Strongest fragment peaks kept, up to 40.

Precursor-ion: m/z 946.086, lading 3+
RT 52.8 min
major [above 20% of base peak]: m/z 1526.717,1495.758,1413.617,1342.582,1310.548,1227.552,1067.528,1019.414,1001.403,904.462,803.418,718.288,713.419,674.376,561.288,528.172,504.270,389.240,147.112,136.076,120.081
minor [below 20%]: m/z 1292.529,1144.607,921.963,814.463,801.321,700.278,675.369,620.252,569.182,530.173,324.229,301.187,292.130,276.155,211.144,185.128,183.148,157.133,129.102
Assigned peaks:
y1+ +K: 147.11
y2+ +E: 276.16
y3+ +L: 389.24
y4+ +D: 504.27
y5+ +G: 561.29
y6+ +L: 674.38
y7+ +E: 803.42
y8+ +T: 904.46
y9+ +Y: 1067.53
y10+ +C[Carbamidomethyl]: 1227.55
y11+ +D: 1342.58
y12+ +A: 1413.62
y13+ +I: 1526.72
b7+: 718.29
b10+ +TEA: 1019.41
b13+ +YGA: 1310.55
y1-H2O+: 129.10
b5-H2O+: 530.17
b7-H2O+: 700.28
b8-H2O+: 801.32
b10-H2O+: 1001.40
b13-H2O+: 1292.53
internal AI-CO: 157.13
internal AI: 185.13
internal AYG: 292.13
imm. Y: 136.08
Best hit: ESEDSGITEAYGAIADC[Carbamidomethyl]YTELGDLEK
ID confidence: 0.99
Calculated mass: 2835.2280 Da
Share of listed intensity explained: 76%
Bonds covered: 15 of 25
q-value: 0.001
Species: Arabidopsis thaliana
Order not shown by the fragments: E1-I7, T8-A10, Y11-A13

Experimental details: The sample analysed here came from Arabidopsis thaliana. Sample details: strain: Col-0; genotype: wild type; material: thylakoid grana fraction. Peptides were produced with trypsin as the protease. The spectra come from Q Exactive, and fragmentation was by HCD.